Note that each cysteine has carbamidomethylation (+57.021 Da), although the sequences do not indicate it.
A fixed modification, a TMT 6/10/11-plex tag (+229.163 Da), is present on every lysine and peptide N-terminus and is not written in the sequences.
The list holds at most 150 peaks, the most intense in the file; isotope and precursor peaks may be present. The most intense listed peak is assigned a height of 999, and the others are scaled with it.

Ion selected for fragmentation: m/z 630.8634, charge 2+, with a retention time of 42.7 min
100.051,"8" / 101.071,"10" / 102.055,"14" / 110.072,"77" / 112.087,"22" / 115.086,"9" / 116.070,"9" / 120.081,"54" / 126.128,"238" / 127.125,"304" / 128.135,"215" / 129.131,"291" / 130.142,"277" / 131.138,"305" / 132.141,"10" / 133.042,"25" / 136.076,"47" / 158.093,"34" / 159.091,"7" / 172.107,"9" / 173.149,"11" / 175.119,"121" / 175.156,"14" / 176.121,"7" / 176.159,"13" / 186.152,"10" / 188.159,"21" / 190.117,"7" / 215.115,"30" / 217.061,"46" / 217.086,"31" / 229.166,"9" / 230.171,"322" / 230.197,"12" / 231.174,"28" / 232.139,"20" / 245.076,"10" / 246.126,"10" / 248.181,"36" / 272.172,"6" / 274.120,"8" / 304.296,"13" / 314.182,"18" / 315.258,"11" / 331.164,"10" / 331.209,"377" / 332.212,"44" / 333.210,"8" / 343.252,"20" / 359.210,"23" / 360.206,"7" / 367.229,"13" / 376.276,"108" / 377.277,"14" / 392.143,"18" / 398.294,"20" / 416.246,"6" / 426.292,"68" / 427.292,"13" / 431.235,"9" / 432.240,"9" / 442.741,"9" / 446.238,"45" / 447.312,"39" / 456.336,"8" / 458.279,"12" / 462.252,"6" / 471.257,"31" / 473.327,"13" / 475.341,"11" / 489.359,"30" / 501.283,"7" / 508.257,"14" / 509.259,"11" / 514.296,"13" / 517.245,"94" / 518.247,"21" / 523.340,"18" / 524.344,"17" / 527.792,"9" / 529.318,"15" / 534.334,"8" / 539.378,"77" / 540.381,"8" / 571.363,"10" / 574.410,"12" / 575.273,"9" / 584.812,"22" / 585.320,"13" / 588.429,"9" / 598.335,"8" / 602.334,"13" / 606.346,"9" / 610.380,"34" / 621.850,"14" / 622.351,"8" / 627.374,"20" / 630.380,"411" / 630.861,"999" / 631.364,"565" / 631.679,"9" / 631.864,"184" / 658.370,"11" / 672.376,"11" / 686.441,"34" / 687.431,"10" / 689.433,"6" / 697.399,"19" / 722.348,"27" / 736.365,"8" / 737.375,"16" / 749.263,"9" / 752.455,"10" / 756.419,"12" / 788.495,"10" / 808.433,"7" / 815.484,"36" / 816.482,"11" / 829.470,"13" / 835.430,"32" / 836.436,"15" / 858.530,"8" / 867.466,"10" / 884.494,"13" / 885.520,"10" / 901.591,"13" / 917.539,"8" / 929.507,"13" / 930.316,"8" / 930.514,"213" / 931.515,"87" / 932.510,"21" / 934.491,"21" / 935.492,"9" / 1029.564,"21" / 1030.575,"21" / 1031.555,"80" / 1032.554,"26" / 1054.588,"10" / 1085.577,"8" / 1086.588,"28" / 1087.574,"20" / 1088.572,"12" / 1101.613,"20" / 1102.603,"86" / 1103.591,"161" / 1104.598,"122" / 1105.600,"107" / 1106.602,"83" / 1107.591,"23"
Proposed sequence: PVIFEDVGR [99%]
Modifications: only the fixed ones | Precursor error: +3.6 ppm | Share of listed intensity explained: 67% | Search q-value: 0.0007 | Source protein: Mitochondrial-processing peptidase subunit alpha (Pmpca, P20069) | Location: 442-450 | Precursor neutral mass: 1259.712 Da | Order not fixed by the main ion series: none
Peaks accounted for:
630.861: prec 2+
631.364: prec 2+ M+1
331.209: y3
230.171: cleaved tag
131.138: reporter
127.125: reporter
129.131: reporter
130.142: reporter
126.128: reporter
128.135: reporter
930.514: b6
631.864: prec 2+ M+2
175.119: y1
931.515: b6 M+1
539.378: b3
426.292: b2
120.081: immonium F
446.238: y4
332.212: y3 M+1
815.484: b5
686.441: b4
158.093: y1-NH3
835.430: y7
215.115: y2-NH3
231.174: cleaved tag M+1
1086.588: b8
722.348: y6
112.087: immonium R-NH3
932.510: b6 M+2
934.491: y8
1030.575: b7 M+1
1029.564: b7
232.139: y2
398.294: a2
392.143: internal-FED
314.182: y3-NH3
836.436: y7 M+1
102.055: immonium E
621.850: prec-H2O 2+
427.292: b2 M+1
816.482: b5 M+1
132.141: reporter M+1
575.273: y5
935.492: y8 M+1
540.381: b3 M+1
622.351: prec-H2O 2+ M+1
176.121: y1 M+1

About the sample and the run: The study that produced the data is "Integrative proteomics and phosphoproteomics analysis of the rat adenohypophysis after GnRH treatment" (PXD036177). Origin (species): Rattus norvegicus. Recorded for this sample: material: adenohypophysis; multiplexed conditions: negative control and GnRH (gonadorelin) treated. The proteins underwent trypsin digestion. Mass spectrometer Q Exactive HF, fragmentation HCD.